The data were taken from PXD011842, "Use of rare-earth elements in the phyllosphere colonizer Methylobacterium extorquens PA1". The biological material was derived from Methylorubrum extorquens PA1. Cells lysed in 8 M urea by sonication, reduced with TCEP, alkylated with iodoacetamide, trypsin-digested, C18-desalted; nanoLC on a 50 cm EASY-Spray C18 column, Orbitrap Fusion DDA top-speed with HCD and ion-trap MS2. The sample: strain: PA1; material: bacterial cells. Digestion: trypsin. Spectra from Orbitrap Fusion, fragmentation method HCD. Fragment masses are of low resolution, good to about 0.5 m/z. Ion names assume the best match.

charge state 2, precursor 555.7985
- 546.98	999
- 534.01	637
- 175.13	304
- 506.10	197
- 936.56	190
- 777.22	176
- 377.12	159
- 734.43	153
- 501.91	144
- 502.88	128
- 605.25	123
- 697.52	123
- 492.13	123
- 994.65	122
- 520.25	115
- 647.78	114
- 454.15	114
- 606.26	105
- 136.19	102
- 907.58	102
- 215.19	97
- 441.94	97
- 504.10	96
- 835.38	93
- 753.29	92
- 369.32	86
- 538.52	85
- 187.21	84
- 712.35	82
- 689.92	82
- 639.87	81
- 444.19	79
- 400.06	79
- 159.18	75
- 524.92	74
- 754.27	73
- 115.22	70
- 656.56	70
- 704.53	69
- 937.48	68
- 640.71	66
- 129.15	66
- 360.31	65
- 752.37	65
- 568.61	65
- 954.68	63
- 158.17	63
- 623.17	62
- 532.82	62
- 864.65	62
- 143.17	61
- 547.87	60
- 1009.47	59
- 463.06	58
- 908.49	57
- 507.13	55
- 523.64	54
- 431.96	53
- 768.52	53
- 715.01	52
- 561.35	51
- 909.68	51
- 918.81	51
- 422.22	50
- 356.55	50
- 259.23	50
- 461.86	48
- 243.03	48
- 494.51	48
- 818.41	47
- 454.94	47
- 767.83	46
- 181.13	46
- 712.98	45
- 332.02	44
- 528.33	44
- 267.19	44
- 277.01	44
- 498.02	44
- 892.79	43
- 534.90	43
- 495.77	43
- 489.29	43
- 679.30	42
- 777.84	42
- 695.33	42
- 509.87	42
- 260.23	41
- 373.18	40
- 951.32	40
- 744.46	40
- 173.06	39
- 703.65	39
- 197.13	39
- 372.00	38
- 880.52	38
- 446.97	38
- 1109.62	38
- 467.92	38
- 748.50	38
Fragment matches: 175.13 is y1 +R, 377.12 is y3 +TT, 187.21 is b2 +VS, 734.43 is b6, 835.38 is b7 +T, 936.56 is b8 +T, 332.02 is b3-H2O, 818.41 is b7-NH3, 159.18 is a2, 506.10 is y4 or b4, 605.25 is y5 or b5, 546.98 is p-H2O++, 136.19 is imm(Y), 937.48 is b8 13C
Best candidate: VSYRVETTR, very strong
PTMs: none | Chemical formula: C47H79N15O16 | Calculated mass: 1109.5829 Da | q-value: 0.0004 | Taxon: Methylorubrum extorquens | Observed mass: 1109.582 Da